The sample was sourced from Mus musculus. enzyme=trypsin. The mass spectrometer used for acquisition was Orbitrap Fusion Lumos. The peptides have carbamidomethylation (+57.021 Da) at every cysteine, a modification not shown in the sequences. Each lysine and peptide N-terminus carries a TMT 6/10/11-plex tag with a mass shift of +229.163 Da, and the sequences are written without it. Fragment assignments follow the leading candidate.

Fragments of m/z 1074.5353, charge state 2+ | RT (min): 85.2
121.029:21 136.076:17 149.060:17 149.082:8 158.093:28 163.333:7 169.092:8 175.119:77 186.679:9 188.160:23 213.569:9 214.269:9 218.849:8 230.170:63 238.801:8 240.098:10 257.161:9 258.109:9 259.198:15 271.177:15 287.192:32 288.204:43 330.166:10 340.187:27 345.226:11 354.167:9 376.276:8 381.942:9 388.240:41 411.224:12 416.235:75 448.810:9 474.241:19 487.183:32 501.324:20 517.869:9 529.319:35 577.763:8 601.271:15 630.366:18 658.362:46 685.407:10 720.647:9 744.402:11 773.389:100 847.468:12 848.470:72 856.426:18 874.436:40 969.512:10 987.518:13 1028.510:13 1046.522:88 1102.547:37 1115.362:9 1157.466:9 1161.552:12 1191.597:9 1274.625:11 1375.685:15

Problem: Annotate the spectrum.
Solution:
| m/z | ion |
|---|---|
| 175.119 | y1 +R |
| 288.204 | y2 +L |
| 744.402 | y6 |
| 1046.522 | y9 +STN |
| 1161.552 | y10 +D |
| 1274.625 | y11 +L |
| 1375.685 | y12 +T |
| 287.192 | b1 +G |
| 416.235 | b2 +E |
| 529.319 | b3 +L |
| 658.362 | b4 +E |
| 773.389 | b5 +D |
| 874.436 | b6 +T |
| 987.518 | b7 +L |
| 1102.547 | b8 +D |
| 158.093 | y1-NH3 |
| 271.177 | y2-NH3 |
| 1028.510 | y9-H2O |
| 856.426 | b6-H2O |
| 969.512 | b7-H2O |
| 259.198 | a1 |
| 388.240 | a2 |
| 501.324 | a3 |
| 630.366 | a4 |
| 240.098 | QE-H2O internal |
| 258.109 | QE internal |
| 330.166 | DTL internal |
| 230.170 | tag ion |

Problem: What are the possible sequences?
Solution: GELEDTLDSTNAQQELR [almost certain, 99%]

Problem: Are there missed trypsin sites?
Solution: It has none.

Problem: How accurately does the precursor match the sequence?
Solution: The calculated value is m/z 1074.5345, and the resulting error is +0.7 ppm.

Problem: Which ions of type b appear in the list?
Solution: b1, b2, b3, b4, b5, b6, b7 and b8.